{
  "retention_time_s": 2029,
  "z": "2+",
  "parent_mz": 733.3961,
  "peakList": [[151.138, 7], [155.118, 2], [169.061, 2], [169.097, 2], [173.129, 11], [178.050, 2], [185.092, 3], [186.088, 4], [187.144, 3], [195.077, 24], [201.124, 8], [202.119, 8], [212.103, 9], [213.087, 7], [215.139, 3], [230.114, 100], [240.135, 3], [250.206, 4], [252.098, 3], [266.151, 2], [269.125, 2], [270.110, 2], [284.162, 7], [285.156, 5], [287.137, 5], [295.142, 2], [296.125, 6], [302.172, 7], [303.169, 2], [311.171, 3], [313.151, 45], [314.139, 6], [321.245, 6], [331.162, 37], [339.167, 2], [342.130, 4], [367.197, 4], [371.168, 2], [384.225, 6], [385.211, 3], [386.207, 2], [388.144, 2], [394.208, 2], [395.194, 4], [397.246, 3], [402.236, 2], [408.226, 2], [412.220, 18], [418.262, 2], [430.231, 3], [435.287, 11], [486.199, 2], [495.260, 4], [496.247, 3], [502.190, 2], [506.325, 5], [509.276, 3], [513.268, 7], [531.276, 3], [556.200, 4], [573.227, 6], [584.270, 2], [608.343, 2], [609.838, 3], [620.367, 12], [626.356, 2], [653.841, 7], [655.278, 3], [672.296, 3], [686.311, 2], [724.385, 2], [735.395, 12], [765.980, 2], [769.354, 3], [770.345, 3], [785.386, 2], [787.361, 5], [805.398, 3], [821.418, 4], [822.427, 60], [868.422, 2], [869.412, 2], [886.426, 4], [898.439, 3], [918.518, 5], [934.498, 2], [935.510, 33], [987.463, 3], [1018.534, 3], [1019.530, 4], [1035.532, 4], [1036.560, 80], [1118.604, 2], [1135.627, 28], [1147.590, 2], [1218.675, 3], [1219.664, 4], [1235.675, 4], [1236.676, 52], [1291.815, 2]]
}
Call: TQTVTISDNANAVK(+4.03), high
Mods: a SILAC label on K14 | Matched intensity: 75% | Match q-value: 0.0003 | From protein: Protein 4.1 (EPB41, P11171) | Protein positions: 734-747 | Neutral mass: 1464.778 Da
Peak annotations: y1 151.138; y2 250.206; y3 321.245; y4 435.287; y5 506.325; y6 620.367; y7 735.395; y8 822.427; y9 935.510; y10 1036.560; y11 1135.627; y12 1236.676; b2 230.114; b3 331.162; b4 430.231; b5 531.276; y4-NH3 418.262; y8-NH3 805.398; y10-NH3 1019.530; y11-NH3 1118.604; y12-H2O 1218.675; y12-H2O++ 609.838; b2-H2O 212.103; b2-NH3 213.087; b3-H2O 313.151; b4-H2O 412.220; b5-H2O 513.268; b6-H2O 626.356; a2 202.119; a3 303.169; a4 402.236; prec-H2O++ 724.385; internal-TV-CO 173.129; internal-NA 186.088; internal-TI-CO 187.144; internal-TV 201.124; internal-TI 215.139; internal-TVT-H2O 284.162; internal-NAV 285.156; internal-TVT 302.172; internal-NANA 371.168; internal-SDNA 388.144

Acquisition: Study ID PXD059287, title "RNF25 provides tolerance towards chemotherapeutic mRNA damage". Taxon: Homo sapiens. Proteins were subjected to digestion with trypsin. Acquired on Q Exactive Plus with HCD.